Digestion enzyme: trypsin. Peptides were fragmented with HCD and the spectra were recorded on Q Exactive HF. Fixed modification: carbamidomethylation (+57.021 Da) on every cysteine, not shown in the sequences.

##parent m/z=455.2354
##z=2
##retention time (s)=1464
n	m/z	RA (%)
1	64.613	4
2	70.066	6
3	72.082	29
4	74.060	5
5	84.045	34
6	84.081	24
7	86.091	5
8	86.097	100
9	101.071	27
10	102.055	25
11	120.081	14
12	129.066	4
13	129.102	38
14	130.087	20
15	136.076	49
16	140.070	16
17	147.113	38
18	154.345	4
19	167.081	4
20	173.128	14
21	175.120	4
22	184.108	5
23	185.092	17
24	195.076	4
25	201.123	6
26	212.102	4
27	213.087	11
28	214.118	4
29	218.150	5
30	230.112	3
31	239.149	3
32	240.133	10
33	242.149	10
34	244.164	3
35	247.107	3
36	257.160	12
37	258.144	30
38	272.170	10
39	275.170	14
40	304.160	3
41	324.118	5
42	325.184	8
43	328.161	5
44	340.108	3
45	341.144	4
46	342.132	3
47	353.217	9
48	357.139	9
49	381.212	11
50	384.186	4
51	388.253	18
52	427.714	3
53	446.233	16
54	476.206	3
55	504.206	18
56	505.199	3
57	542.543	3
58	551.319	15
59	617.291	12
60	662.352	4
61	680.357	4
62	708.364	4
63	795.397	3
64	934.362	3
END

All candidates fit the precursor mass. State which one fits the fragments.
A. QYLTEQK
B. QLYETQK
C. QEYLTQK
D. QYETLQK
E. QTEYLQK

E = QTEYLQK. Number of matched b and y ions: 2 for A, 3 for B, 2 for C, 3 for D and 6 for E.

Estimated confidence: 90%
Peaks accounted for:
m/z 74.06: imm. T
m/z 84.05: imm. E-18
m/z 84.08: imm. K-17
m/z 86.10: imm. L/I
m/z 101.07: a1
m/z 102.06: imm. E
m/z 129.10: y1-18
m/z 130.09: y1-17
m/z 136.08: imm. Y
m/z 147.11: y1
m/z 212.10: b2-18
m/z 213.09: b2-17
m/z 230.11: b2
m/z 242.15: internal-LQ
m/z 257.16: y2-18
m/z 258.14: y2-17
m/z 275.17: y2
m/z 341.14: b3-18
m/z 342.13: b3-17
m/z 388.25: y3
m/z 446.23: precursor-18(2+)
m/z 504.21: b4-18
m/z 551.32: y4
m/z 617.29: b5-18
m/z 662.35: y5-18
m/z 680.36: y5